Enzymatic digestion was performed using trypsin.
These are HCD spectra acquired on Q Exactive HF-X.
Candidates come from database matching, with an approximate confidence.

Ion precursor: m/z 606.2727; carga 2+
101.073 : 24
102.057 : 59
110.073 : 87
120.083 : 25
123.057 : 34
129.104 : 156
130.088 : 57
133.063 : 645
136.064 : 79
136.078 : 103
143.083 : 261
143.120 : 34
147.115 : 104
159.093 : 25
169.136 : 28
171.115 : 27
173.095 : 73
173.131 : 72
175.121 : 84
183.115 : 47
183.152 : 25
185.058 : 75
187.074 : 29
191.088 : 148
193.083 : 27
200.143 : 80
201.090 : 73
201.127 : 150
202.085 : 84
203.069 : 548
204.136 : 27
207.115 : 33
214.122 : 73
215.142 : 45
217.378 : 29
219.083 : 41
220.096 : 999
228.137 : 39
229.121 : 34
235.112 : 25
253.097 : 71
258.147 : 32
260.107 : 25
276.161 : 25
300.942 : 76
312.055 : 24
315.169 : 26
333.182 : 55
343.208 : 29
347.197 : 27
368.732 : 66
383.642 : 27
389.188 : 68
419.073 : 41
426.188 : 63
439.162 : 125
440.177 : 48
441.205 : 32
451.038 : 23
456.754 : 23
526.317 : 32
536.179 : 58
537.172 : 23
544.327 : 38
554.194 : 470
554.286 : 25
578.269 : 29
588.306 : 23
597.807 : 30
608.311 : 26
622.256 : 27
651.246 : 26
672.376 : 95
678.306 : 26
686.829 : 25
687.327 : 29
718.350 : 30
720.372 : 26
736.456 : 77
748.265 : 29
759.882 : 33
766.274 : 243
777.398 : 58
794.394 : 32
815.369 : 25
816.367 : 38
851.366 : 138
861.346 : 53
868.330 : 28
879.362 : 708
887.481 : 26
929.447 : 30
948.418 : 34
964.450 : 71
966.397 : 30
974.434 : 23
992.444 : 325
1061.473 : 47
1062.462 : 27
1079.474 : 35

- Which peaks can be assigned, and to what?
  imm(E) = 102.057, imm(H) = 110.073, y1+ = 133.063, internal-IS-CO = 173.131, internal-IS-H2O = 183.115, internal-GE = 187.074, internal-IS = 201.127, y2-H2O+ = 202.085, y2-NH3+ = 203.069, y2+ = 220.096, internal-DL = 229.121, internal-HD = 253.097, y3-H2O+ = 315.169, y3+ = 333.182, b7++ = 383.642, b4+ = 439.162, b8++ = 440.177, internal-DPDL = 441.205, b5-H2O+ = 536.179, b5+ = 554.194, b6+ = 651.246, b7-H2O+ = 748.265, b7+ = 766.274, a8+ = 851.366, b8-H2O+ = 861.346, b8+ = 879.362, a9+ = 964.450, b9-H2O+ = 974.434, b9+ = 992.444, b10-H2O+ = 1061.473, b10+ = 1079.474

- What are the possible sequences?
  DGEHDPDLISN, firm

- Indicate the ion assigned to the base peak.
  The identity of the m/z 220.096 peak is y2+: the last 2 residues (SN), charge 1+.

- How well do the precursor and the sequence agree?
  By calculation the m/z is 606.2624, which means an error of +17.0 ppm.

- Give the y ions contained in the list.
  y1, y2 and y3.

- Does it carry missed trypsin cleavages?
  None present.